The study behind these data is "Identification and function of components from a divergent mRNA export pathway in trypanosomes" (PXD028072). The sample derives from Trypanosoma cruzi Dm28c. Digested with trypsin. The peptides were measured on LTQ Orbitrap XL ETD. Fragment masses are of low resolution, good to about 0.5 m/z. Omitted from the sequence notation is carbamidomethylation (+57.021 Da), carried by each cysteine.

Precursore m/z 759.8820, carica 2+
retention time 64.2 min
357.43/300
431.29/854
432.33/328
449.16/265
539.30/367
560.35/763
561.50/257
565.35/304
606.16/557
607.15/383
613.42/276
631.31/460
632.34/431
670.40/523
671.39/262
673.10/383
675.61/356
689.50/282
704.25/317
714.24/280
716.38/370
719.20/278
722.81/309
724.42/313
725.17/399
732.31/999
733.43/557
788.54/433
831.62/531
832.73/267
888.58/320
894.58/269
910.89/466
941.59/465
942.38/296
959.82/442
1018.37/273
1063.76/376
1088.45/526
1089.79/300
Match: (fo)-GSALVTMVTAEGAQR
Assignment confidence: 0.60
Alternatives: GS(fo)ALVTMVTAEGAQR (0.25); none of these (0.15)
Source protein: RNA-binding protein (TCDM_03380, V5BNY3); Observed mass: 1517.749 Da
Fragment assignments (first sequence): 357.43 b4; 431.29 y4; 432.33 y4 isotope; 539.30 b6-H2O; 560.35 y5; 561.50 y5 isotope; 613.42 y6-H2O; 631.31 y6; 732.31 y7; 733.43 y7 isotope; 831.62 y8; 832.73 y8 isotope; 888.58 b9; 1063.76 y10; 1088.45 b11